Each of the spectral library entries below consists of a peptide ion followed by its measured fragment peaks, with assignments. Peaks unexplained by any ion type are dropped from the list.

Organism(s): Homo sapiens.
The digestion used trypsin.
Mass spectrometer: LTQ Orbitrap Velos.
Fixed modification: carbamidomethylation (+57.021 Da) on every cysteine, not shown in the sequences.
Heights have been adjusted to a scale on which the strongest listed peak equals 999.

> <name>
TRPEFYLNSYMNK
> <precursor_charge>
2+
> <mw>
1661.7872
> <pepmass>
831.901
m/z                Relative intensity Ion
129.102            848                y1-H2O+
130.085            246                y1-NH3+
136.076            999                immonium Y
147.112            207                y1+
199.107            186                int. PE-CO
209.091            299                int. PE-H2O
223.106            54                 int. SY-CO
227.102            310                int. PE
228.133            54                 int. LN
241.130            552                b2-NH3+
243.144            67                 y2-H2O+
244.128            351                y2-NH3+
251.101            60                 int. SY
258.156            274                b2+
261.155            666                y2+
374.172            235                int. PEF
375.170            161                y3-NH3+
392.196            330                y3+
484.251            297                b4+
554.777            99                 b9++
555.265            83                 y4+
603.323            71                 a5+
631.320            344                b5+
766.387            202                a6+
794.381            628                b6+
879.466            272                a7+
907.470            418                b7+
1021.510           275                b8+
1080.550           322                a9+
1090.538           358                b9-H2O+
1108.537           395                b9+
1243.609           648                a10+
1271.599           312                b10+
Chance of being right: 99%

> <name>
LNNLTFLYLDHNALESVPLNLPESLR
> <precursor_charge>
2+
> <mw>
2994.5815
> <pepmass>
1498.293
m/z                Relative intensity Ion
211.104            55                 b2-NH3+
228.134            204                b2+
229.093            77                 int. NN
325.150            110                b3-NH3+
325.187            86                 int. PLN
342.176            192                b3+
375.235            108                y3+
584.303            113                y5-NH3+
601.328            597                y5+
685.360            85                 b6-H2O+
714.414            98                 y6+
828.445            82                 y7+
1021.571           105                y9-NH3+
1038.588           999                y9+
1137.649           82                 y10+
1224.691           314                y11+
1353.733           191                y12+
1466.827           96                 y13+
1537.845           238                y14+
1651.883           256                y15+
1788.944           357                y16+
1903.997           204                y17+
2017.064           206                y18+
2180.106           187                y19+
Chance of being right: 99%